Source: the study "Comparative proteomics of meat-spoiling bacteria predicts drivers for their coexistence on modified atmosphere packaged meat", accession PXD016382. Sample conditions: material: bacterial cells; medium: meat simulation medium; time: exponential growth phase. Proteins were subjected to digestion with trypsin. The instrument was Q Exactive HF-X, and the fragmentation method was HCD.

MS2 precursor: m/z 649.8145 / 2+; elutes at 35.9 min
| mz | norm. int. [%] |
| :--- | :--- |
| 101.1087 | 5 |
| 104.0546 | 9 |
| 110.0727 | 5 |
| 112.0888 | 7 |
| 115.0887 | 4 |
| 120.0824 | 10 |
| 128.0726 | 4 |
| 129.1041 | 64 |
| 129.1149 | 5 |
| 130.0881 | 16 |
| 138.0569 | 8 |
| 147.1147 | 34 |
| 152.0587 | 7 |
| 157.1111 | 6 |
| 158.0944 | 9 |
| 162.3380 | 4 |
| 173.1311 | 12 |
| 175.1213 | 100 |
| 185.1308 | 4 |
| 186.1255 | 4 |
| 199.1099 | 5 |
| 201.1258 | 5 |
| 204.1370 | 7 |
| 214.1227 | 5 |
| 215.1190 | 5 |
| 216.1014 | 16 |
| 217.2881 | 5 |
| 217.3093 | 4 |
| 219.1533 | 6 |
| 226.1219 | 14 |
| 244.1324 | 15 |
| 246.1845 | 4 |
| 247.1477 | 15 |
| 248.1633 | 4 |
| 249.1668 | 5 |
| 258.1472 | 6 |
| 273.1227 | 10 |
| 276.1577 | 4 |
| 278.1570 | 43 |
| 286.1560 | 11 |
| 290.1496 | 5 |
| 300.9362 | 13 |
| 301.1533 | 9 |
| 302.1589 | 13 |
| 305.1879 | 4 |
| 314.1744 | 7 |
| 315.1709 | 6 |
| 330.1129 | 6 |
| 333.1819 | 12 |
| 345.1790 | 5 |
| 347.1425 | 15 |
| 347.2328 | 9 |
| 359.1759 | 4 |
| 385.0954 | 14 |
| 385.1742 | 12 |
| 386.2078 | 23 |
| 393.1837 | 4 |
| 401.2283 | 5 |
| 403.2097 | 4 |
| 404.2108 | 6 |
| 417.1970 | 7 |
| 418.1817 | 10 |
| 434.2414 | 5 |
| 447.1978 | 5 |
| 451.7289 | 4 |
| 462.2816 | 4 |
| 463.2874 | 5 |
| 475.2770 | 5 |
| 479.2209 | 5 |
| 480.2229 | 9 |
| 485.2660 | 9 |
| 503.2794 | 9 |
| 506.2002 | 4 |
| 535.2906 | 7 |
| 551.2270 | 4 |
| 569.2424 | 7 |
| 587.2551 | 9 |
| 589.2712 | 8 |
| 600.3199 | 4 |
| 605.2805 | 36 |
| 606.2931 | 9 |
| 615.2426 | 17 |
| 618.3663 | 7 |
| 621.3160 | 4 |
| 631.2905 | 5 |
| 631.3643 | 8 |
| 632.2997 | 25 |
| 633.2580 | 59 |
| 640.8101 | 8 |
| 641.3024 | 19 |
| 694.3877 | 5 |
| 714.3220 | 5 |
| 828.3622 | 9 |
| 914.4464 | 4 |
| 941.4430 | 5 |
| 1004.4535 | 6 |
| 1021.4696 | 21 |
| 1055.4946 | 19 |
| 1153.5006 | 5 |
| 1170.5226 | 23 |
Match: KN(+0.98)NINSFSDMK (near certain, 99%)
Precursor mass error: +13.2 ppm; Bond coverage: 9 of 10
Fragment annotation:
147.1147  y1
278.1570  y2
393.1837  y3
480.2229  y4
714.3220  y6
828.3622  y7
941.4430  y8
1055.4946  y9
1170.5226  y10
244.1324  b2
1021.4696  b9
129.1041  y1-H2O
130.0881  y1-NH3
1153.5006  y10-NH3
226.1219  b2-H2O
1004.4535  b9-NH3
101.1087  a1
640.8101  parent-H2O(2+)
641.3024  parent-NH3(2+)
315.1709  internal INS
104.0546  immonium M
120.0824  immonium F